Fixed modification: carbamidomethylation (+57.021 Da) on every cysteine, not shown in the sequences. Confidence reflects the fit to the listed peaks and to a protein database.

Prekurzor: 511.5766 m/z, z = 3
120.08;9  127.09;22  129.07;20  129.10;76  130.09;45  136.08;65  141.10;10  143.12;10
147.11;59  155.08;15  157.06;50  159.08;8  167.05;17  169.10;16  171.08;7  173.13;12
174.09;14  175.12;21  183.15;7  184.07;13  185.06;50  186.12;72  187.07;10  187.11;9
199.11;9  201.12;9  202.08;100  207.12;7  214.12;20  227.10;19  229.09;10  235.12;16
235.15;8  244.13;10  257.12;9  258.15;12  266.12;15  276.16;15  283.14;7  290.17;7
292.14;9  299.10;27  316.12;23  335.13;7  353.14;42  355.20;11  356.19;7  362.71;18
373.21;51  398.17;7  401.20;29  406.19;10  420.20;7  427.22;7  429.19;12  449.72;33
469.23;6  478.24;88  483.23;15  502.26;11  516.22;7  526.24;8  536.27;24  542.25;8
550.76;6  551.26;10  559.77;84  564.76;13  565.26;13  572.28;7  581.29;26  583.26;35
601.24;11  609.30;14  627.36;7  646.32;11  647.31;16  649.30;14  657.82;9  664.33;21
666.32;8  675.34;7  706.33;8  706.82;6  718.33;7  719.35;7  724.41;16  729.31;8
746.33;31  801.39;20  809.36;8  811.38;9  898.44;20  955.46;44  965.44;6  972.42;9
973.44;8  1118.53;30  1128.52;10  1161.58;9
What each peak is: y1 +K = 147.11, y2 +E = 276.16, y3 +P = 373.21, y3++ = 187.11, y4 +Y = 536.27, y5 +Q = 664.33, y6 +H = 801.39, y6++ = 401.20, y7 +P = 898.44, y7++ = 449.72, y8 +G = 955.46, y8++ = 478.24, y9 +Y = 1118.53, y9++ = 559.77, y10++ +V = 609.30, y11++ +N = 666.32, b2 +SN = 202.08, b3 +N = 316.12, y1-H2O = 129.10, y1-NH3 = 130.09, y2-H2O = 258.15, y3-H2O = 355.20, y5-H2O = 646.32, y5-NH3 = 647.31, y8-H2O++ = 469.23, y9-H2O++ = 550.76, y9-NH3++ = 551.26, y11-NH3++ = 657.82, b2-H2O = 184.07, b2-NH3 = 185.06, b3-NH3 = 299.10, a2 = 174.09, GP-CO internal = 127.09, GP internal = 155.08, NV-CO internal = 186.12, PE-CO internal = 199.11, PH-CO internal = 207.12, NV internal = 214.12, PE internal = 227.10, NN internal = 229.09, PH internal = 235.12, GPH internal = 292.14, GPHQ internal = 420.20, HQY internal = 429.19, PHQY internal = 526.24, immonium Y = 136.08
Sequence: SNNVYGPHQYPEK
Est. probability: 0.99
Theoretical neutral mass: 1531.7056 Da; Precursor mass error: +1.6 ppm; Matched intensity: 65%; Bond coverage: 11 of 12; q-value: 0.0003

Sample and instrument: Sample from Sporothrix sp. Digest: trypsin. Mass spectrometer Orbitrap Exploris 480, fragmentation HCD.